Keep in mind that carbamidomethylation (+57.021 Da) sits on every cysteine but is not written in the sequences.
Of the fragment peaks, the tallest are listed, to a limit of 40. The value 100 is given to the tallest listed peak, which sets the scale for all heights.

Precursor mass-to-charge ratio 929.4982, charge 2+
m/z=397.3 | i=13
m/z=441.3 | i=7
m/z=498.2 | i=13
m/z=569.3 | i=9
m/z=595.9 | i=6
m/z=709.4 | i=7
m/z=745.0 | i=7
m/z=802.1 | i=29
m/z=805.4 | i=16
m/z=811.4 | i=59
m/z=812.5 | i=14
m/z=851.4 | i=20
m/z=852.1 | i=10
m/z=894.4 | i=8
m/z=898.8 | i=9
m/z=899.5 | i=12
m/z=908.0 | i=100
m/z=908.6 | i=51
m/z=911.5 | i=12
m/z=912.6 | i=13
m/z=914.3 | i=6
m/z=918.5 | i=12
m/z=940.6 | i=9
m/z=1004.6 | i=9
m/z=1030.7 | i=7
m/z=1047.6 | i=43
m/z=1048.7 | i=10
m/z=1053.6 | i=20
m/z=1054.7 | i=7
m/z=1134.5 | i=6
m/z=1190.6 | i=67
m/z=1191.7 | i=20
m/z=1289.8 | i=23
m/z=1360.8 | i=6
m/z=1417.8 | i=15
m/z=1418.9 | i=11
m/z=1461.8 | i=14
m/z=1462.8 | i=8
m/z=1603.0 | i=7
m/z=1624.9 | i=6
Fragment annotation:
| m/z | ion |
|---|---|
| 397.3 | y(3) |
| 811.4 | y(7) |
| 940.6 | y(8) |
| 1053.6 | y(9) |
| 1190.6 | y(10) |
| 595.9 | y(10)^2 |
| 1289.8 | y(11) |
| 1360.8 | y(12) |
| 1417.8 | y(13) |
| 709.4 | y(13)^2 |
| 745.0 | y(14)^2 |
| 1603.0 | y(15) |
| 802.1 | y(15)^2 |
| 851.4 | y(16)^2 |
| 441.3 | b(4) |
| 498.2 | b(5) |
| 569.3 | b(6) |
| 805.4 | b(8) |
| 918.5 | b(9) |
| 1047.6 | b(10) |
| 1461.8 | b(14) |
| 1624.9 | b(15) |
| 1030.7 | b(10)-NH3 |
| 812.5 | y(7) 13C |
| 1048.7 | b(10) 13C |
| 1054.7 | y(9) 13C |
| 1191.7 | y(10) 13C |
| 1418.9 | y(13) 13C |
| 1462.8 | b(14) 13C |
Candidate: [Carbamyl]-LVNAGAVHLEPFGIYSK
Posterior probability: 85%
Close rivals: -
Mods: carbamylation on the N-terminus
Monoisotopic mass: 1856.9785 Da
Intensity explained: 67%
Bonds covered: 12 of 16
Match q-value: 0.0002
Source protein: Methionine-binding lipoprotein MetQ (metQ, O32167)
Location: 103-119
Protein's organism: Bacillus subtilis
Order not fixed by the main ion series: P11-I14, S16-K17

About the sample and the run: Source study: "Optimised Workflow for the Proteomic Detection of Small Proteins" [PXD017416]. Sample from Bacillus subtilis subsp. subtilis str. 168. The enzyme used for digestion was trypsin. Fragmented using CID. Fragment masses are of low resolution, good to about 0.5 m/z.